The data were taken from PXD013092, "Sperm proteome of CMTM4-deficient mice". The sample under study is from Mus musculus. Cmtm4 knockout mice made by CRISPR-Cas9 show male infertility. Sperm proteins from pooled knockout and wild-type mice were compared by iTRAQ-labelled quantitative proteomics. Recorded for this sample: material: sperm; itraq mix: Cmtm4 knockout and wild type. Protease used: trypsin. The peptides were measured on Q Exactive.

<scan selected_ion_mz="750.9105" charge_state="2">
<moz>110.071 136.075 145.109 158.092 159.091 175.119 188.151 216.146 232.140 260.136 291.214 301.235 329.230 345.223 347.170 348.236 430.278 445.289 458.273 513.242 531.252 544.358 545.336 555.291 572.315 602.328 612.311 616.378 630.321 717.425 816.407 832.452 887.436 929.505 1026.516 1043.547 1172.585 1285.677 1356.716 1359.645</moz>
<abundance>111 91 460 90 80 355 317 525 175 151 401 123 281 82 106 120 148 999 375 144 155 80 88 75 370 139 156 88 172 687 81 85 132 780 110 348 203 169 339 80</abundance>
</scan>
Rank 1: [+144.1021]-ALENPDTASLLGR
Est. probability: 99%
Alternative assignments: n/a
PTMs: an iTRAQ 4-plex tag on the N-terminus | Mass error: -0.1 ppm | Explained intensity: 63% | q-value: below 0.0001 | Protein: Tyrosine-protein phosphatase non-receptor type 23 (Ptpn23, Q6PB44) | Protein positions: 220-232 | Precursor neutral mass: 1499.806 Da | Stretches of unproven order: S9-L10
Peak labels:
y9	929.51
y7	717.43
b1	216.15
whole tag	145.11
b3	458.27
b4	572.32
y1	175.12
y10	1043.55
a1	188.15
b2	329.23
y11	1172.59
y2	232.14
y12	1285.68
a3	430.28
a2	301.24
y10-NH3	1026.52
y1-NH3	158.09
y6	616.38
y5	545.34
y8	832.45
y3	345.22
b4-NH3	555.29